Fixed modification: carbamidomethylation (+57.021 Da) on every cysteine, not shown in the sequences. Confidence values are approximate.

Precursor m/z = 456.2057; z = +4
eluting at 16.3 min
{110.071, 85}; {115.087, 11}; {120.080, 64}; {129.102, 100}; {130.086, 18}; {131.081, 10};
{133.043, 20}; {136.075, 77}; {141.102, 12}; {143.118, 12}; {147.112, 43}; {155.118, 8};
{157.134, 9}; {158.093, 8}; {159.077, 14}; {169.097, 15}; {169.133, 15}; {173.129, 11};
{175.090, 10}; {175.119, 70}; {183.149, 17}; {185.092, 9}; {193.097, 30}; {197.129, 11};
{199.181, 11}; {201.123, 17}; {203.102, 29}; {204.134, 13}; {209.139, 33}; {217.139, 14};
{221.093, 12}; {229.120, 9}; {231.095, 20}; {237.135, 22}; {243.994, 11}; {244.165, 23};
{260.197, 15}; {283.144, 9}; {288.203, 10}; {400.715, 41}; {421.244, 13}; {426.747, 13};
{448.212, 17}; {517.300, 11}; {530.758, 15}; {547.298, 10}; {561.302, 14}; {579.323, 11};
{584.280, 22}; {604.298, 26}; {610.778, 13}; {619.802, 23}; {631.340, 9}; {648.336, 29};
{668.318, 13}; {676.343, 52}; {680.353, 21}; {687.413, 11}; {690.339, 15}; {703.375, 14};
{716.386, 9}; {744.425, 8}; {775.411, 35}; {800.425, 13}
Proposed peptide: VEGCGVCGTDAHEFKR 90%
Monoisotopic mass: 1820.7934 Da | Precursor mass error: +0.2 ppm | Cleavages seen: 6 of 15
Matched peaks: 110.071 imm H; 120.080 imm F; 133.043 imm C(cam); 158.093 y1-NH3; 175.119 y1; 201.123 a2; 229.120 b2; 530.758 y9++; 579.323 y4; 610.778 y10++; 716.386 y5

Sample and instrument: Sample conditions: organism: human gut metagenome; material: feces (ex vivo cultured gut microbiota). Digestion: trypsin. Acquisition: HCD on Orbitrap Exploris 480.